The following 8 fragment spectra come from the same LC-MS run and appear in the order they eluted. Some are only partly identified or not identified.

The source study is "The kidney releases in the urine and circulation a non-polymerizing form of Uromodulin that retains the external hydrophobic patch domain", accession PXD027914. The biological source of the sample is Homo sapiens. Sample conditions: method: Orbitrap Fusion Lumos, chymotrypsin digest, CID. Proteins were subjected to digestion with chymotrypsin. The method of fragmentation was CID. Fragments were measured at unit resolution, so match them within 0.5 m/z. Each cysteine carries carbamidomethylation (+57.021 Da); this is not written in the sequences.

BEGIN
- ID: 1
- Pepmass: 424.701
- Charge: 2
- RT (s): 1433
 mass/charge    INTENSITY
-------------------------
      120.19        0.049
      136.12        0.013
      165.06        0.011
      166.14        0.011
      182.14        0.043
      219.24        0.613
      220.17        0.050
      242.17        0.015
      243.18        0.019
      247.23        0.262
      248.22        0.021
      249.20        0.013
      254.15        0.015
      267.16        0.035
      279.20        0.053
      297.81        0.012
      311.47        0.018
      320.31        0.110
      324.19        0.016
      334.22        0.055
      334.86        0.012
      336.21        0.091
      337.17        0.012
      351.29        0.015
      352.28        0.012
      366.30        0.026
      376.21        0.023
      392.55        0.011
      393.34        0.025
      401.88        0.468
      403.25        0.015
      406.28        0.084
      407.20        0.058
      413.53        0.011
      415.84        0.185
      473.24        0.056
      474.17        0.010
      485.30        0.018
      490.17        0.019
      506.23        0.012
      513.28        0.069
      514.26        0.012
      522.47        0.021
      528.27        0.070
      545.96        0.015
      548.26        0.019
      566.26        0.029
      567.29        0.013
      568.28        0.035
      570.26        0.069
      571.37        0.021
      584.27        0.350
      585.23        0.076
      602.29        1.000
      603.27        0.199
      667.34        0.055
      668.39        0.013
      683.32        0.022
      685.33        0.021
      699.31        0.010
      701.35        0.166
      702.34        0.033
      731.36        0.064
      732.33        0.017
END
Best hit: FVEHGPY
Est. probability: 0.95
Next best: n/a
Modified residues: none
Monoisotopic mass: 847.3865 Da
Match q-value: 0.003
Fragment ions: 182.14 = y1, 219.24 = a2, 247.23 = b2, 279.20 = y2, 336.21 = y3, 376.21 = b3, 415.84 = prec-H2O^2+, 473.24 = y4, 474.17 = y4 iso1, 513.28 = b4, 514.26 = b4 iso1, 570.26 = b5, 571.37 = b5 iso1, 584.27 = y5-H2O, 585.23 = y5-H2O iso1, 602.29 = y5, 603.27 = y5 iso1, 667.34 = b6, 668.39 = b6 iso1, 683.32 = y6-H2O, 701.35 = y6, 702.34 = y6 iso1

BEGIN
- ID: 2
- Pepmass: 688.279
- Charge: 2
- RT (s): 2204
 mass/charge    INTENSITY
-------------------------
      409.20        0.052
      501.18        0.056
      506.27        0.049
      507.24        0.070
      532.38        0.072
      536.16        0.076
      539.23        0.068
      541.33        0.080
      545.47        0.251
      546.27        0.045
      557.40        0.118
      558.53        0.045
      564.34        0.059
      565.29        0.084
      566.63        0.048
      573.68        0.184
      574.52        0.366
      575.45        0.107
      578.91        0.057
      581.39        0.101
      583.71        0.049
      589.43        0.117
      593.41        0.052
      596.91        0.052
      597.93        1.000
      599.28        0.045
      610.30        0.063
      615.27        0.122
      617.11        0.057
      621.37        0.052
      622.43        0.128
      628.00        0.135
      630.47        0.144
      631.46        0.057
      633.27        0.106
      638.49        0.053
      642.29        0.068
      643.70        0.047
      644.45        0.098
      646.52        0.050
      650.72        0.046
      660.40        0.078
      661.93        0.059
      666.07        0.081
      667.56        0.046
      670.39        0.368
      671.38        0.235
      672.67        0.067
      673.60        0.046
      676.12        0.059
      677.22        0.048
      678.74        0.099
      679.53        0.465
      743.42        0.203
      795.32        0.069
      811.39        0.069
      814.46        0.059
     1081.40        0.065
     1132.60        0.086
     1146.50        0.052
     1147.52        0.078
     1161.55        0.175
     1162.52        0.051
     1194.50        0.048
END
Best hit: M[Oxidation]AM[Oxidation]AQETGDNLY
Est. probability: 0.90
Next best: n/a
Modified residues: oxidation on M1 and oxidation on M3
Monoisotopic mass: 1374.5432 Da
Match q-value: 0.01
Fragment ions: 506.27 = y4-H2O, 507.24 = y4-NH3, 565.29 = b5, 581.39 = y5, 679.53 = prec-H2O^2+, 795.32 = b7, 811.39 = y7, 1081.40 = b10, 1194.50 = b11

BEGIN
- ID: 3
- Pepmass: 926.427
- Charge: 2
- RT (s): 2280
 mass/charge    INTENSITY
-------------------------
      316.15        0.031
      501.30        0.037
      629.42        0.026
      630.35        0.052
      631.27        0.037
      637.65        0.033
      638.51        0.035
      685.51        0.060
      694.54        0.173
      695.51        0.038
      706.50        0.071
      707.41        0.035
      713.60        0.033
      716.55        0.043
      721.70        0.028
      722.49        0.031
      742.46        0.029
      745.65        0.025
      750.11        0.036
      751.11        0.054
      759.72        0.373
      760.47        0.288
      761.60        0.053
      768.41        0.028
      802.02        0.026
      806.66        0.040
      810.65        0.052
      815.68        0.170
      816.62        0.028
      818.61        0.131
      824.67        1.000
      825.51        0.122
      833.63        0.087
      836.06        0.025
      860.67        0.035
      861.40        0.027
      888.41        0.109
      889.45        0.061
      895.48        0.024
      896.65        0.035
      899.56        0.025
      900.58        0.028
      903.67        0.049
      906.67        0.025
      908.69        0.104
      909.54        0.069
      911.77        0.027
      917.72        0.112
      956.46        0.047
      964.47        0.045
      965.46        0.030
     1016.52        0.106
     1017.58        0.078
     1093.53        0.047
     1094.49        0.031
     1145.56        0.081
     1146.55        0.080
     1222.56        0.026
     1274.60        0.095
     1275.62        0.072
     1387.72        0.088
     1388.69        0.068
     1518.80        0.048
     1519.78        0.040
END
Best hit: SERKEEEKEELMEW
Est. probability: 0.99
Next best: n/a
Modified residues: none
Monoisotopic mass: 1850.8356 Da
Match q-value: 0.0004
Fragment ions: 316.15 = y2-H2O, 501.30 = b4, 630.35 = b5, 694.54 = b11^2+, 742.46 = b6-NH3, 759.72 = b12^2+, 818.61 = y12^2+, 824.67 = b13^2+, 888.41 = b7, 889.45 = b7 iso1, 917.72 = prec-H2O^2+, 964.47 = y7, 965.46 = y7 iso1, 1016.52 = b8, 1017.58 = b8 iso1, 1093.53 = y8, 1094.49 = y8 iso1, 1145.56 = b9, 1222.56 = y9, 1274.60 = b10, 1275.62 = b10 iso1, 1387.72 = b11, 1388.69 = b11 iso1, 1518.80 = b12, 1519.78 = b12 iso1

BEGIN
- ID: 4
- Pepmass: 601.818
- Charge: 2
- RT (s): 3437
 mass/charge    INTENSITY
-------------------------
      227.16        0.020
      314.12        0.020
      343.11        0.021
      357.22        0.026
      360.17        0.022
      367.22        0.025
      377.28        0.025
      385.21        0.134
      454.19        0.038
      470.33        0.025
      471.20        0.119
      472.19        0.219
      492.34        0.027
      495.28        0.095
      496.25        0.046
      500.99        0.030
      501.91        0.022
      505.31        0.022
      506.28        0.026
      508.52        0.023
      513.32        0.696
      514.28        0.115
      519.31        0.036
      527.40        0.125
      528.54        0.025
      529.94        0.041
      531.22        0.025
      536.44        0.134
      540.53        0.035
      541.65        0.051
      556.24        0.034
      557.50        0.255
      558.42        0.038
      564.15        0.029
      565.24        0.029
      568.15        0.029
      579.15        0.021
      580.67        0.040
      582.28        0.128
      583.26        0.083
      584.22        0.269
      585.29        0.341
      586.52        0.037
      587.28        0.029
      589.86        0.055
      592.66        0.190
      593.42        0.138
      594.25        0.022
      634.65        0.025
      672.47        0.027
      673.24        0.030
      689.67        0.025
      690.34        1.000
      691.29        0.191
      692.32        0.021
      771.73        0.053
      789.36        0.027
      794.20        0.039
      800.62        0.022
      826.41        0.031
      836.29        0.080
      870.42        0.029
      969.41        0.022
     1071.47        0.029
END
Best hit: LQTAVSPESSAL
Est. probability: 0.98
Next best: n/a
Modified residues: none
Monoisotopic mass: 1201.6190 Da
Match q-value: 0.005
Fragment ions: 343.11 = b3, 377.28 = y4, 495.28 = b5-H2O, 506.28 = y5, 513.32 = b5, 514.28 = b5 iso1, 582.28 = b6-H2O, 585.29 = y6-H2O, 592.66 = prec-H2O^2+, 690.34 = y7, 691.29 = y7 iso1, 789.36 = y8, 826.41 = b8

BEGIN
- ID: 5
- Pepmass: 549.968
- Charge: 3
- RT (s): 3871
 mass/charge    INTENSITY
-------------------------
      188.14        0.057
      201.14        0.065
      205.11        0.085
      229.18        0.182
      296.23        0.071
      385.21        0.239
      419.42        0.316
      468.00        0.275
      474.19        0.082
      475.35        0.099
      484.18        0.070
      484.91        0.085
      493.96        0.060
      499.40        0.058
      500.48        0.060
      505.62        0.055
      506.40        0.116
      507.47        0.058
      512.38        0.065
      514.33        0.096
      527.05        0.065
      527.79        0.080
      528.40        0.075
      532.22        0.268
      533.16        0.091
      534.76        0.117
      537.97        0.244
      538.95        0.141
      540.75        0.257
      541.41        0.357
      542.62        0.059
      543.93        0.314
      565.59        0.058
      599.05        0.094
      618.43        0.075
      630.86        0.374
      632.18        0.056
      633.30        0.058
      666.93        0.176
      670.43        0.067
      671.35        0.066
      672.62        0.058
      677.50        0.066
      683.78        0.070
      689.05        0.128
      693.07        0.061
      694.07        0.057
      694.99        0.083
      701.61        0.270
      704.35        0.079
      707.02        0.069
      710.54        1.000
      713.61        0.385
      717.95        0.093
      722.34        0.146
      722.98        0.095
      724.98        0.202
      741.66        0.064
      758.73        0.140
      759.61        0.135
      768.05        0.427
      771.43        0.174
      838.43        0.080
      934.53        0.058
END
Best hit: no reliable match

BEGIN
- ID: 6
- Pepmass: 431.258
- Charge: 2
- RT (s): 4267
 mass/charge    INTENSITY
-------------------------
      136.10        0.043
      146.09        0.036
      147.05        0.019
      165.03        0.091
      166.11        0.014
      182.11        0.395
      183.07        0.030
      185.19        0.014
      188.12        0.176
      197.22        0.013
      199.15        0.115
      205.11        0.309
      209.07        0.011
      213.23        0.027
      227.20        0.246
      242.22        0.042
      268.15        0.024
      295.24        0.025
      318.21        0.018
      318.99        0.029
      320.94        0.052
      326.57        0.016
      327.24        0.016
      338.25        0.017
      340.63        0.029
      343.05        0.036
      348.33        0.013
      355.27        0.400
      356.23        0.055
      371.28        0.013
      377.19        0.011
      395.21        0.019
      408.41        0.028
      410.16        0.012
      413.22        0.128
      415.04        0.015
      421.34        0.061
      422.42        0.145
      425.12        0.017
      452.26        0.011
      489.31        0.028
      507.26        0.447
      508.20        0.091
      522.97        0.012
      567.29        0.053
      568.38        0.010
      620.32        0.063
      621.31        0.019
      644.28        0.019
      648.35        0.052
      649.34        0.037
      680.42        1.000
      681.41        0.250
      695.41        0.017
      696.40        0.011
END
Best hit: KLLPDIY
Est. probability: 0.90
Next best: n/a
Modified residues: none
Monoisotopic mass: 860.5008 Da
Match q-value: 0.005
Fragment ions: 136.10 = imm Y, 165.03 = y1-NH3, 182.11 = y1, 242.22 = b2, 295.24 = y2, 355.27 = b3, 356.23 = b3 iso1, 422.42 = prec-H2O^2+, 489.31 = y4-H2O, 507.26 = y4, 508.20 = y4 iso1, 567.29 = b5, 568.38 = b5 iso1, 620.32 = y5, 621.31 = y5 iso1, 680.42 = b6, 681.41 = b6 iso1

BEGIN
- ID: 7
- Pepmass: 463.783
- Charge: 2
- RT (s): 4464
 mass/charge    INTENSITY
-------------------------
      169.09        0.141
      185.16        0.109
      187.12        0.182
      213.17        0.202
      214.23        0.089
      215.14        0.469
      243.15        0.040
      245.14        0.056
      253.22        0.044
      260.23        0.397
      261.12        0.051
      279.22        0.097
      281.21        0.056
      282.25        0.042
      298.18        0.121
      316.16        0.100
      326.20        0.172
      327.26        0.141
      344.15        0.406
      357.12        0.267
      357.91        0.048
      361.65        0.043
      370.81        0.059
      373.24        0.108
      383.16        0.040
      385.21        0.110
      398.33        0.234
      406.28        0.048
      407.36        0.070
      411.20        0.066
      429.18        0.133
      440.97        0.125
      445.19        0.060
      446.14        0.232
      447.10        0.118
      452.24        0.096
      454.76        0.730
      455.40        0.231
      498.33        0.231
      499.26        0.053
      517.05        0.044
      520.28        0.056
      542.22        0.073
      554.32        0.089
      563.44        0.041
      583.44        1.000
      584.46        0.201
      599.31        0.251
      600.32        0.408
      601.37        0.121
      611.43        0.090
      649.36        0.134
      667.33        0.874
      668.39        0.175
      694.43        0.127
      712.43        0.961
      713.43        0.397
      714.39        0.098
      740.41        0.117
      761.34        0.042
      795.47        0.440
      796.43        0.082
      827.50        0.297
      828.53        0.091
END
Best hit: VDEPLLKL
Est. probability: 0.98
Next best: n/a
Modified residues: none
Monoisotopic mass: 925.5484 Da
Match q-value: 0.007
Fragment ions: 187.12 = a2, 215.14 = b2, 243.15 = y2-NH3, 260.23 = y2, 316.16 = a3, 326.20 = b3-H2O, 344.15 = b3, 373.24 = y3, 454.76 = prec-H2O^2+, 554.32 = b5, 583.44 = y5, 584.46 = y5 iso1, 649.36 = b6-H2O, 667.33 = b6, 668.39 = b6 iso1, 694.43 = y6-H2O, 712.43 = y6, 713.43 = y6 iso1, 795.47 = b7, 796.43 = b7 iso1, 827.50 = y7, 828.53 = y7 iso1

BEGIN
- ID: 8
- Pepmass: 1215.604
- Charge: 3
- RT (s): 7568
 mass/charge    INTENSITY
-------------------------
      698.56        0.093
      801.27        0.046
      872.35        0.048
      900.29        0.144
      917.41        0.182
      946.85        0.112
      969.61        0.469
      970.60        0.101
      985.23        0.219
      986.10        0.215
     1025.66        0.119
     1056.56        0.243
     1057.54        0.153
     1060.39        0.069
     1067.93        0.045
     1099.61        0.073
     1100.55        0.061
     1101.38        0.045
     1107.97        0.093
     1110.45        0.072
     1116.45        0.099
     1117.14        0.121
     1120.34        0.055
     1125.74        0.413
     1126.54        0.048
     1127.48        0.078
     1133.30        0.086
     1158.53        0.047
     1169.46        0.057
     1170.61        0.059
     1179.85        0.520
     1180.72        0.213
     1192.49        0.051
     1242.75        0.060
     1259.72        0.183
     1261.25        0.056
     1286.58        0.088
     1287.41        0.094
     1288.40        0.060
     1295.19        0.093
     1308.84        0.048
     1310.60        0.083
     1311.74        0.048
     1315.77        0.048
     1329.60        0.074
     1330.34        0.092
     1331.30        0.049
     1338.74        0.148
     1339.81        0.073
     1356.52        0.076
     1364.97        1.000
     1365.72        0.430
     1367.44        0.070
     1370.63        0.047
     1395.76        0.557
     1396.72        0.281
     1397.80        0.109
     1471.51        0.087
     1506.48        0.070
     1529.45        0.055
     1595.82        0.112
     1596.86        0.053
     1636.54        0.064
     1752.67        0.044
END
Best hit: VMDENDNVPICPPRDPTVSIPELSPPGTEVTRL
Est. probability: 0.90
Next best: n/a
Modified residues: only the fixed ones
Monoisotopic mass: 3643.7862 Da
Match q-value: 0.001
Fragment ions: 698.56 = y13^2+, 801.27 = b7-NH3, 900.29 = b8-NH3, 917.41 = b8, 946.85 = y18^2+, 969.61 = y9, 970.60 = y9 iso1, 1025.66 = b18^2+, 1056.56 = y10, 1057.54 = y10 iso1, 1110.45 = b10-NH3, 1116.45 = b20-H2O^2+, 1125.74 = b20^2+, 1127.48 = b10, 1170.61 = y22-H2O^2+, 1179.85 = y22^2+, 1259.72 = y23^2+, 1286.58 = b23-NH3^2+ or b23-H2O^2+, 1287.41 = b11, 1288.40 = b11 iso1, 1295.19 = b23^2+, 1329.60 = b24-H2O^2+, 1338.74 = b24^2+, 1364.97 = y25^2+, 1395.76 = y13, 1396.72 = y13 iso1, 1471.51 = y27^2+, 1595.82 = y15, 1596.86 = y15 iso1, 1752.67 = b15